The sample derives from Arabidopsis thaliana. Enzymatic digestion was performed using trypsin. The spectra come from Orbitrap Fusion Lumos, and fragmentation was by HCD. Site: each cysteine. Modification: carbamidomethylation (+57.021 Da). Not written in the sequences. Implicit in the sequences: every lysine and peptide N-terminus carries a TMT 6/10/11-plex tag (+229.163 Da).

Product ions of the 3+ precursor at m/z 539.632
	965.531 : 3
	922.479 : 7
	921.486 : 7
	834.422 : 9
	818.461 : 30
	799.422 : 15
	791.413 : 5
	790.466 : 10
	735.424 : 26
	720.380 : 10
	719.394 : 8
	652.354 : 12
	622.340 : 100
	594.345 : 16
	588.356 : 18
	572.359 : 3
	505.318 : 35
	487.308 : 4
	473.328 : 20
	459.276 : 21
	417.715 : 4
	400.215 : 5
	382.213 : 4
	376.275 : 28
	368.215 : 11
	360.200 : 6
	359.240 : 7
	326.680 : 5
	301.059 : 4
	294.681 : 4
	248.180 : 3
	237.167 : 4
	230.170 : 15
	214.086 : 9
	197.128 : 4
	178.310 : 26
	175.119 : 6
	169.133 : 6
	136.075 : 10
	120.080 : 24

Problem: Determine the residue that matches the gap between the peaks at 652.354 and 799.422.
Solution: For a gap of 147.068, the match is phenylalanine (F), with residue mass 147.068.

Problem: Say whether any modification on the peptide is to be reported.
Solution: Yes, modified as follows: oxidation on M8.

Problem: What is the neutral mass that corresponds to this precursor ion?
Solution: By the relation M = (m/z − 1.00728) × 3, M is 1615.874 Da.

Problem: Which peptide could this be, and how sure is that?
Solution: ATGYPVFM(ox)EK
Confidence in the match: 0.99
Also possible: none

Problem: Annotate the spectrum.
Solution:
b4	622.340
y2	505.318
b6	818.461
y1	376.275
y4-CH4SO	735.424
immonium F	120.080
b3	459.276
y3-CH4SO	588.356
a4	594.345
y4	799.422
cleaved tag	230.170
y3	652.354
y4-CH4SO++	368.215
immonium Y	136.075
a6	790.466
b5	719.394
internal PV-CO	169.133
y4++	400.215
y3++	326.680
y3-CH4SO++	294.681
y2-H2O	487.308
internal PV	197.128
b7	965.531

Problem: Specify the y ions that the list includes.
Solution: y1, y2, y3 and y4.

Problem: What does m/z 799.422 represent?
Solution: That's y4 at m/z 799.422, in other words the last 4 residues (FMEK), charge 1+.

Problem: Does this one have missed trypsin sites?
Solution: No, none.

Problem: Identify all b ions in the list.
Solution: b3, b4, b5, b6 and b7.